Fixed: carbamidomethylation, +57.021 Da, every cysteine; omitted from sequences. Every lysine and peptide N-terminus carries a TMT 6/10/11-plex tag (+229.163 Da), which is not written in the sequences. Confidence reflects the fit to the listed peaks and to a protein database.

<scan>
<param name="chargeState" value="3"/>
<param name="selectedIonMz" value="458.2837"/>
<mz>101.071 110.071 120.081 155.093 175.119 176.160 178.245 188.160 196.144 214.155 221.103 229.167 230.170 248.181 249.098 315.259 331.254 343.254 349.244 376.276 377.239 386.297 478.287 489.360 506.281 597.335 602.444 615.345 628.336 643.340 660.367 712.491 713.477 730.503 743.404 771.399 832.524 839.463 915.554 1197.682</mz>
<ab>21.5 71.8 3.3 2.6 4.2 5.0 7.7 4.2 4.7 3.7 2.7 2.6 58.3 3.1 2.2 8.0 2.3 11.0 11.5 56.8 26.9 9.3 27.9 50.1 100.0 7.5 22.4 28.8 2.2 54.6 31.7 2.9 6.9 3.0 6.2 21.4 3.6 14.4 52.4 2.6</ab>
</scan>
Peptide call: FEHQLIK
Probability: 99%
Modified residues: only the fixed ones | Molecular formula: C59[13C]8H107N13[15N]2O15 | Mass error: +0.9 ppm | Explained intensity: 75% | Bonds covered: 6 of 6 | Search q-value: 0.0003 | Protein match: General transcription factor 3C polypeptide 4 (GTF3C4, Q9UKN8) | Residues: 461-467 | Species: Homo sapiens | Order not fixed by the main ion series: none
Labelled peaks:
m/z 101.071: immonium Q
m/z 110.071: immonium H
m/z 120.081: immonium F
m/z 230.170: cleaved tag
m/z 349.244: a1
m/z 376.276: y1
m/z 377.239: b1
m/z 478.287: a2
m/z 489.360: y2
m/z 506.281: b2
m/z 602.444: y3
m/z 615.345: a3
m/z 643.340: b3
m/z 712.491: y4-H2O
m/z 713.477: y4-NH3
m/z 730.503: y4
m/z 743.404: a4
m/z 771.399: b4

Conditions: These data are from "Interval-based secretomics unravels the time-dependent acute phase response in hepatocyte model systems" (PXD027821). The origin of the sample is Homo sapiens. Sample details: material: secretome (cell culture supernatant). Digestion was done with trypsin. The experiment used Q Exactive as its mass spectrometer.